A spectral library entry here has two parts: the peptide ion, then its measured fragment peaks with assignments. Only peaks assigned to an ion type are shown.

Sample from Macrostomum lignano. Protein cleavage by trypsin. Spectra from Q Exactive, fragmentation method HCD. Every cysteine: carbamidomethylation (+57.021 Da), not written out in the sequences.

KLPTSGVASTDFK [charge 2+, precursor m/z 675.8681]
120.081   6 [immonium F]; 129.102   100 [y1-18]; 130.086   5 [y1-17]; 147.113   12 [y1];
242.187   8 [b2]; 294.182   22 [y2]; 442.229   5 [int(PTSGV)]; 555.277   12 [y11^2+];
597.291   7 [y5]; 668.327   10 [y6]; 824.415   7 [y8]; 911.447   17 [y9];
1012.497   12 [y10]; 1057.551   5 [b11]; 1109.548   34 [y11]
How sure: near certain